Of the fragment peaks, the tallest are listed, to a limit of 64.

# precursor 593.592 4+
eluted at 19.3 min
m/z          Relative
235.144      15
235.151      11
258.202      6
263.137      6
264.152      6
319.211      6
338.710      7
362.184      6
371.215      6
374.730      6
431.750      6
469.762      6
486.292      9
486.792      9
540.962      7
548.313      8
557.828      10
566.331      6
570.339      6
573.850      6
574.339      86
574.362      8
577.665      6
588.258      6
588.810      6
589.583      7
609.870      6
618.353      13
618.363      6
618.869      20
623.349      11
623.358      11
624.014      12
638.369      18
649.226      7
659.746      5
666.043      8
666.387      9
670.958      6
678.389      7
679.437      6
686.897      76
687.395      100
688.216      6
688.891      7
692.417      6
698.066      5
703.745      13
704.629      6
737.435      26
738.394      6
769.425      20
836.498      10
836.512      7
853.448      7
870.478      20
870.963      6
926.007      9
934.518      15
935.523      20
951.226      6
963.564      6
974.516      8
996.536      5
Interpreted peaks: 687.40 y12^2 13C | 574.34 y10^2 | 686.90 y12^2 | 870.48 y15^2 | 638.37 y11^2 | 934.52 y16^2 | 235.14 a2 | 703.75 y18^3 | 623.35 y16^3 | 836.50 b7 | 926.01 y16-17^2 | 666.04 y17^3 | 678.39 y12-17^2 | 263.14 b2
ID: YVIKKGFYPQPTPRALRTVH (0.90)
Formula: C112H175N31O26 | Monoisotopic mass: 2370.3325 Da | Explained intensity: 49% | Bonds covered: 8 of 19 | Organism: Mus musculus | Measured neutral mass: 2370.339 Da

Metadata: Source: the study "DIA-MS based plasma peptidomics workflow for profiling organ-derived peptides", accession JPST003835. The sample comes from Mus musculus. The study builds a DIA-MS peptidomics workflow for mouse plasma, using organ-derived peptides to make empirical spectral libraries. Peptide extracts from plasma and eleven organs were acquired by DDA and DIA, used to build libraries, and then applied to plasma DIA data. Sample details: material: liver; extract: endogenous peptide extract. Was there a digestion step? No, the peptides were measured without protease treatment. Acquired on timsTOF HT.